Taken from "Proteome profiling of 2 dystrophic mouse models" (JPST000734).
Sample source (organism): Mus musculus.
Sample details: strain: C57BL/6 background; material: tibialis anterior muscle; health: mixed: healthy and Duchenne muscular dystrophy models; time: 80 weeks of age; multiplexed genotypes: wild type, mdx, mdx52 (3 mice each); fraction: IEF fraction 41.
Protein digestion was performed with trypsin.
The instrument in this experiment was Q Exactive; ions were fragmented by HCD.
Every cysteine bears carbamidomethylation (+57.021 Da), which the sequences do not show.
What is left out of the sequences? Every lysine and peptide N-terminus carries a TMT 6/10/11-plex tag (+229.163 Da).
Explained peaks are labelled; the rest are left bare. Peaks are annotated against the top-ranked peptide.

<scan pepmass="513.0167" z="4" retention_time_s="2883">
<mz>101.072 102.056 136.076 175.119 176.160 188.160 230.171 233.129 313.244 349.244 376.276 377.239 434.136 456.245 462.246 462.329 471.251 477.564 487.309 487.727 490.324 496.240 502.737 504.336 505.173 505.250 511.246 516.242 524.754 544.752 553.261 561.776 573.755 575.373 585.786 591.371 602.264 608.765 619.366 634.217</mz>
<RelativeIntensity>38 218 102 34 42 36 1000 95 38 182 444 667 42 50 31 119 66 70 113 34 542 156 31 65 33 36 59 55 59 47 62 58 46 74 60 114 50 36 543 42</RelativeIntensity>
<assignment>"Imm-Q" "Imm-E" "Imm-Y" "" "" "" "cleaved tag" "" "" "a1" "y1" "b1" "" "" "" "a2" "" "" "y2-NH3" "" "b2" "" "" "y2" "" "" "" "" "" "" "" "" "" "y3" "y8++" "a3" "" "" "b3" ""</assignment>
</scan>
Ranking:
1. FLEPYNDSIQAQK with a calcium ion in place of two protons (+37.947 Da) (unlocalised)	90%
Protein match: Sodium/potassium-transporting ATPase subunit beta-2 (Atp1b2, P14231); Measured neutral mass: 2048.038 Da